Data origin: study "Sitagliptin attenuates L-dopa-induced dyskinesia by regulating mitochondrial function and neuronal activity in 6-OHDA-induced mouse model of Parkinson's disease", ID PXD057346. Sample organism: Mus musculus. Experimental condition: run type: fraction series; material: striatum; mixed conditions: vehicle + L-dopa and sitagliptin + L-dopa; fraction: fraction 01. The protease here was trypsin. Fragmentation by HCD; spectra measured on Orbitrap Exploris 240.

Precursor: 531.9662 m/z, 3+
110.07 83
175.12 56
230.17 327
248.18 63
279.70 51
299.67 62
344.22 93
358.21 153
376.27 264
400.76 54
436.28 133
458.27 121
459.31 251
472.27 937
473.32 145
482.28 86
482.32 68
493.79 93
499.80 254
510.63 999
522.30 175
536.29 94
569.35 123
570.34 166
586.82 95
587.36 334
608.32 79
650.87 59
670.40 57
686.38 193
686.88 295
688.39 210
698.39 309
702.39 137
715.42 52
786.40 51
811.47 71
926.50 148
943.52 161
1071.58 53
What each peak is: 376.27 is y1 +K(tmt), 715.42 is b4, 358.21 is b4++, 943.52 is b6 +LD, 472.27 is b6++, 1071.58 is b7 +Q, 536.29 is b7++, 459.31 is y2-CH4SO, 587.36 is y3-CH4SO, 702.39 is y4-CH4SO, 482.32 is b2-NH3, 569.35 is b3-NH3, 698.39 is b4-NH3, 811.47 is b5-NH3, 926.50 is b6-NH3, 510.63 is precursor-CH4SO+++, 230.17 is whole tag
Top candidate: (tmt)-LRSELDQM(ox)K(tmt) [almost certain]
Chemical formula: C62[13C]8H122N16[15N]2O21S; Mass error: -12.2 ppm; Intensity explained: 63%; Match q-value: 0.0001; Protein: Liprin-alpha-2 (Ppfia2, Q8BSS9); Species: Mus musculus; Measured neutral mass: 1592.877 Da; Stretches of unproven order: L1-E4, L5-D6